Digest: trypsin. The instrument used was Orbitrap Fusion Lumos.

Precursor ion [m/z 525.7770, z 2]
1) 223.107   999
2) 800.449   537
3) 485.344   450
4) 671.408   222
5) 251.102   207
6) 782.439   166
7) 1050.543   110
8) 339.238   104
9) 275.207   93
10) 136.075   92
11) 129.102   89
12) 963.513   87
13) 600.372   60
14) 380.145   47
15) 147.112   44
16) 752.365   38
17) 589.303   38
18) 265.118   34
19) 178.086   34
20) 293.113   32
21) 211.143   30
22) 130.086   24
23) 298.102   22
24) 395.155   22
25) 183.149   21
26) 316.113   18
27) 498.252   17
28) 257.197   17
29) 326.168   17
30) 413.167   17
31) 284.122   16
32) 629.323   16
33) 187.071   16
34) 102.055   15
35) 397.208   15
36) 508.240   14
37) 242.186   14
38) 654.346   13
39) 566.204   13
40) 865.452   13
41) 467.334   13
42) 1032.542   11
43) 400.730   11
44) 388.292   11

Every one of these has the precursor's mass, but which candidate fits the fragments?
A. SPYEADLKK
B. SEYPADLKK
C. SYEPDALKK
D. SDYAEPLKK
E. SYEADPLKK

SYEADPLKK, listed as E. b and y ions matched: 4 for A, 6 for B, 9 for C, 6 for D and 12 for E.

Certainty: firm
Peak identities: 102.055 imm E, 129.102 y1-H2O, 130.086 y1-NH3, 136.075 imm Y, 147.112 y1, 183.149 int(PL-CO), 187.071 int(AD), 211.143 int(PL), 223.107 a2, 242.186 int(LK), 251.102 b2, 257.197 y2-H2O, 265.118 int(YE-CO), 275.207 y2, 284.122 int(ADP), 293.113 int(YE), 298.102 int(EAD-H2O), 316.113 int(EAD), 326.168 int(DPL), 339.238 int(PLK), 380.145 b3, 388.292 y3, 397.208 int(ADPL), 400.730 y7^2+, 413.167 int(EADP), 467.334 y4-H2O, 485.344 y4, 566.204 b5, 600.372 y5, 671.408 y6, 782.439 y7-H2O, 800.449 y7, 963.513 y8, 1050.543 parent